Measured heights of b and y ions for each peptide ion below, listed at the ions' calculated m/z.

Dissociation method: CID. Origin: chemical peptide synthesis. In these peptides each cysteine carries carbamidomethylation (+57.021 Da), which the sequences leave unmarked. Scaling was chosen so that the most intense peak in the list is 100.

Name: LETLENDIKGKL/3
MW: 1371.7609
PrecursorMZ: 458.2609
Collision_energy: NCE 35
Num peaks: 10
243.134 15 b2
279.702 11 y5 2+
344.182 3 b3
394.237 2 y7 2+
445.313 2 y4
515.301 6 y9 2+
557.293 8 b10 2+
565.824 100 y10 2+
621.340 12 b11 2+
630.346 7 y11 2+

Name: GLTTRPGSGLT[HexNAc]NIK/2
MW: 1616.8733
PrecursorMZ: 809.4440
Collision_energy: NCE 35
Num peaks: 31
260.197 8 y2
272.160 5 b3
342.195 4 b7 2+
374.240 14 y3
414.222 2 b9 2+
468.256 2 y7 2+
470.764 4 b10 2+
529.309 100 b5
623.344 40 y10 2+
626.362 23 b6
673.867 10 y11 2+
678.367 7 y4
679.849 9 b12 2+
683.383 11 b7
724.391 17 y12 2+
736.391 5 b13 2+
770.416 11 b8
780.933 5 y13 2+
791.451 87 y5
827.437 9 b9
848.472 4 y6
935.504 1 y7
940.521 40 b10
992.526 1 y8
1089.579 48 y9
1244.648 15 b11
1245.680 13 y10
1346.727 2 y11
1358.691 13 b12
1447.775 2 y12
1471.775 31 b13

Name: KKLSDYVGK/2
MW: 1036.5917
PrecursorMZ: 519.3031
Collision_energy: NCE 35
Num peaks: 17
204.134 12 y2
257.197 10 b2
303.203 2 y3
370.281 8 b3
417.740 10 b7 2+
446.250 18 b8 2+
455.256 90 y8 2+
457.313 5 b4
466.266 45 y4
572.340 27 b5
581.293 8 y5
668.325 30 y6
735.404 5 b6
781.409 88 y7
834.472 25 b7
891.493 30 b8
909.504 100 y8

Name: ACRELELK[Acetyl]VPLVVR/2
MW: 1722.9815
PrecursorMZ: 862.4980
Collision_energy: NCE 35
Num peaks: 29
274.187 3 y2
373.256 3 y3
388.176 11 b3
483.329 2 y8 2+
486.340 3 y4
517.219 9 b4
521.771 5 b8 2+
571.305 4 b9 2+
583.393 64 y5
619.832 5 b10 2+
630.303 8 b5
676.374 6 b11 2+
682.461 34 y6
725.908 3 b12 2+
746.964 22 y12 2+
759.345 53 b6
775.442 1 b13 2+
826.979 7 y13 2+
852.567 42 y7
872.429 6 b7
965.651 100 y8
1042.535 31 b8
1094.693 37 y9
1141.603 77 b9
1207.777 35 y10
1336.820 36 y11
1351.740 12 b11
1450.809 13 b12
1549.877 36 b13

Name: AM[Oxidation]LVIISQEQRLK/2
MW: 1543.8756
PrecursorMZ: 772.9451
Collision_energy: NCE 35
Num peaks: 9
332.164 25 b3
431.232 25 b4
544.357 50 y4
643.350 25 b11 2+
663.909 50 y11 2+
737.427 25 y12 2+
888.490 100 y7
1001.574 100 y8
1114.658 75 y9

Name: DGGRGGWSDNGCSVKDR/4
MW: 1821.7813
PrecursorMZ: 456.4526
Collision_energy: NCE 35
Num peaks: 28
173.056 3 b2
175.119 3 y1
290.146 1 y2
312.484 2 y8 3+
343.654 24 b7 2+
350.826 6 y9 3+
379.837 48 y10 3+
382.690 1 y6 2+
386.178 3 b4
387.170 17 b8 2+
411.200 23 y7 2+
418.241 11 y3
441.863 8 y11 3+
443.200 17 b5
444.683 11 b9 2+
468.222 50 y8 2+
500.221 6 b6
501.705 4 b10 2+
517.309 6 y4
525.735 87 y9 2+
531.911 2 y14 3+
550.918 56 y15 3+
569.251 100 y10 2+
569.925 25 y16 3+
604.341 1 y5
662.291 3 y11 2+
686.300 15 b7
773.333 1 b8

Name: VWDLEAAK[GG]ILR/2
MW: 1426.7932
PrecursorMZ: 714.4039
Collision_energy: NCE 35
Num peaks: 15
286.155 16 b2
288.203 26 y2
401.287 79 y3
457.775 2 y7 2+
514.266 71 b4
571.830 19 y9 2+
627.348 2 b10 2+
643.425 69 y4
664.870 23 y10 2+
785.499 100 y6
914.542 95 y7
1027.521 44 b8
1140.605 17 b9
1142.653 58 y9
1253.689 35 b10

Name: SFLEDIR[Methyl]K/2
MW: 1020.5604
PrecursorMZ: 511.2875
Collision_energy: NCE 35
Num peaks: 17
147.113 4 y1
235.108 50 b2
273.174 5 y4 2+
317.230 34 y2
337.695 4 y5 2+
348.192 20 b3
394.237 100 y6 2+
430.314 59 y3
438.235 12 b7 2+
467.771 33 y7 2+
477.234 7 b4
545.341 46 y4
592.261 13 b5
674.383 87 y5
705.345 12 b6
787.467 75 y6
875.462 25 b7

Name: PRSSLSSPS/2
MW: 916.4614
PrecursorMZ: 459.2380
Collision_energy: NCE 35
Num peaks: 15
203.103 69 y2
254.161 2 b2
290.135 12 y3
314.674 1 b6 2+
341.193 3 b3
358.190 6 b7 2+
377.167 4 y4
406.717 23 b8 2+
410.712 2 y8 2+
428.225 10 b4
541.309 13 b5
577.283 1 y6
628.341 20 b6
664.315 2 y7
715.373 100 b7

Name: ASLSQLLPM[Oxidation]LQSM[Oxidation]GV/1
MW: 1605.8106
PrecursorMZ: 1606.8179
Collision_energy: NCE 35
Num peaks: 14
650.318 1 y6
713.419 2 b7
894.406 100 y8
957.507 1 b9
1007.490 14 y9
1070.591 6 b10
1120.574 6 y10
1198.650 9 b11
1248.633 2 y11
1285.682 3 b12
1335.665 5 y12
1432.717 8 b13
1448.749 2 y13
1489.739 4 b14

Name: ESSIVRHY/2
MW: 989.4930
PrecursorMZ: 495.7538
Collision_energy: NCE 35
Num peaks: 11
182.081 18 y1
319.140 18 y2
387.716 64 y6 2+
405.217 73 b7 2+
431.233 64 y7 2+
475.241 64 y3
574.310 100 y4
672.367 18 b6
687.394 27 y5
774.426 36 y6
809.426 27 b7

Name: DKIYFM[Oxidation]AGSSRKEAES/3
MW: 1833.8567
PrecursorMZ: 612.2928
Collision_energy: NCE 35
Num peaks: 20
244.129 9 b2
260.642 1 b4 2+
357.213 14 b3
407.694 1 b6 2+
475.731 1 y9 2+
511.249 3 y10 2+
520.277 4 b4
558.755 1 b10 2+
563.267 2 y5
584.767 9 y11 2+
658.301 15 y12 2+
667.345 2 b5
739.833 100 y13 2+
765.375 6 b13 2+
796.375 84 y14 2+
800.893 3 b14 2+
865.414 2 b15 2+
893.432 1 y8
950.454 2 y9
1021.491 3 y10

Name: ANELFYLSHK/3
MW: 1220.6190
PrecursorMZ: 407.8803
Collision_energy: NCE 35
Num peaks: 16
147.113 3 y1
186.087 18 b2
242.648 4 y4 2+
315.130 7 b3
324.179 14 y5 2+
371.204 11 y3
397.713 90 y6 2+
428.214 4 b4
454.255 44 y7 2+
484.288 10 y4
518.777 100 y8 2+
538.264 3 b9 2+
575.798 57 y9 2+
647.351 6 y5
738.346 3 b6
794.420 3 y6